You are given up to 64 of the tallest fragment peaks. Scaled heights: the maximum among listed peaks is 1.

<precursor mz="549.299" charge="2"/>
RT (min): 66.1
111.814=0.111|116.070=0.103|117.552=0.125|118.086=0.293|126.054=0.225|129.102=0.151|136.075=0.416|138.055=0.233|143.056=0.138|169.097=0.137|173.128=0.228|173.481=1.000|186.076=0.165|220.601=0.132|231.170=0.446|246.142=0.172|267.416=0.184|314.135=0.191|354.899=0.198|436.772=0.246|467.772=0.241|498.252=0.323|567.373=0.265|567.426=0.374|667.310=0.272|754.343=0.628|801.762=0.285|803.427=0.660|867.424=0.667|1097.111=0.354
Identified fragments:
m/z 118.086: y(1) +V
m/z 231.170: y(2) +L
m/z 667.310: b(5)
m/z 754.343: b(6) +S
m/z 867.424: b(7) +L
m/z 803.427: b(7)-CH4SO
m/z 136.075: imm(Y)
Likeliest peptide: KLM(+15.99)DYSLLV (0.50); or KIM(+15.99)DYSLLV (0.50)
Measured neutral mass: 1096.583 Da

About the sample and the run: The sample material stems from Homo sapiens. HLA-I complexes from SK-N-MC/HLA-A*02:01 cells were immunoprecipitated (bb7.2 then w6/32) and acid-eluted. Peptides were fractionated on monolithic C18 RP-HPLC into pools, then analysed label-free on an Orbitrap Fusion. Sample details: run type: fraction series; strain: SK-N-MC expressing HLA-A*02:01; material: cells; health: Ewing sarcoma; treatment: untreated; extract: HLA class I peptides (bb7.2 immunoprecipitation); fraction: 7. Take into account that no protease digestion was applied to these peptides. Acquired on Orbitrap Fusion.